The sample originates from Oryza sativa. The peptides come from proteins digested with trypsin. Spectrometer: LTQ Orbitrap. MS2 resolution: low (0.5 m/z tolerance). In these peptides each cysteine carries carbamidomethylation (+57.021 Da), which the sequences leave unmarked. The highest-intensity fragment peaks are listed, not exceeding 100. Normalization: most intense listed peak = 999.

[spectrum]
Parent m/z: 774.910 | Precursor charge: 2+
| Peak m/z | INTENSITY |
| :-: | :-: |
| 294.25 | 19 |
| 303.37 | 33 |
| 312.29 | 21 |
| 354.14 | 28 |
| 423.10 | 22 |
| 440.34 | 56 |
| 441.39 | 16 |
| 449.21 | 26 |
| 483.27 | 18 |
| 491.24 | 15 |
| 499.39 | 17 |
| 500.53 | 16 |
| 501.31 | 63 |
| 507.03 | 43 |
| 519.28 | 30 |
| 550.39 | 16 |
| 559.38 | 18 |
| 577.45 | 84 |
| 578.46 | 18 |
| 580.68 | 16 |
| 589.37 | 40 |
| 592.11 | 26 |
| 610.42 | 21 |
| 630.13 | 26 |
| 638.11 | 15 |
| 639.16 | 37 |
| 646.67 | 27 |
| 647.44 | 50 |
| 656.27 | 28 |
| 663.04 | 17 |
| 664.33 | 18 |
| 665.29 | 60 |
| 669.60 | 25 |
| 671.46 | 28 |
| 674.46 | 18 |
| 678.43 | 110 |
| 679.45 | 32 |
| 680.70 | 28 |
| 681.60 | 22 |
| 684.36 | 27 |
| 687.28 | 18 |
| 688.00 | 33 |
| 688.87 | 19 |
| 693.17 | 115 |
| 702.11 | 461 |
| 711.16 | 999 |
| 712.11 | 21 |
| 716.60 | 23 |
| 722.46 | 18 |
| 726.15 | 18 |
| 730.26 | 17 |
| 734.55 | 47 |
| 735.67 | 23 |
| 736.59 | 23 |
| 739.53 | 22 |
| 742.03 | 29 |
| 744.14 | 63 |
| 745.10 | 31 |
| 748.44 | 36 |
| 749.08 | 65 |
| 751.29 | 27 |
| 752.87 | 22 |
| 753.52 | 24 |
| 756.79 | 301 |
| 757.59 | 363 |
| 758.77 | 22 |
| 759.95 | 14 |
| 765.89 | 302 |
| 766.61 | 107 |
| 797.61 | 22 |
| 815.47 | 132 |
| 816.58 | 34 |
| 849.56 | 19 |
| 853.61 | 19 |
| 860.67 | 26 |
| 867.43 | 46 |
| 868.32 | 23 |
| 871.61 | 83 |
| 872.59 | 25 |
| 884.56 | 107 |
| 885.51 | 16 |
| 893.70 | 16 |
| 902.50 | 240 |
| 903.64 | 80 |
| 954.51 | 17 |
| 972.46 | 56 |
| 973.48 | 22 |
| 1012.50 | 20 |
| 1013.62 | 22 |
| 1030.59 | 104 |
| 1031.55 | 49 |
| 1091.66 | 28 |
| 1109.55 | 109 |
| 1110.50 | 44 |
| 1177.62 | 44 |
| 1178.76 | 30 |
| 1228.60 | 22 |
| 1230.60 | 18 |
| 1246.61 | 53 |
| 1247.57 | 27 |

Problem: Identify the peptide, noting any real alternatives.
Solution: {"GAGSVFKSHTHHRK": 0.99}

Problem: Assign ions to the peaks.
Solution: 303.37: y2+; 440.34: y3+; 577.45: y4+; 678.43: y5+; 815.47: y6+; 902.50: y7+; 1030.59: y8+; 1177.62: y9+; 589.37: y9++; 711.16: y12++; 519.28: b6+; 647.44: b7+; 734.55: b8+; 871.61: b9+; 972.46: b10+; 1109.55: b11+; 1246.61: b12+; 884.56: y7-H2O+; 1012.50: y8-H2O+; 1013.62: y8-NH3+; 354.14: b5-H2O+; 501.31: b6-H2O+; 1091.66: b11-H2O+; 1228.60: b12-H2O+; 702.11: b13++ or y12-H2O++; 765.89: prec-H2O++; 441.39: y3+ 13C; 578.46: y4+ 13C; 679.45: y5+ 13C; 735.67: b8+ 13C; 816.58: y6+ 13C; 872.59: b9+ 13C; 903.64: y7+ 13C; 973.48: b10+ 13C; 1031.55: y8+ 13C; 1110.50: b11+ 13C; 1178.76: y9+ 13C; 1247.57: b12+ 13C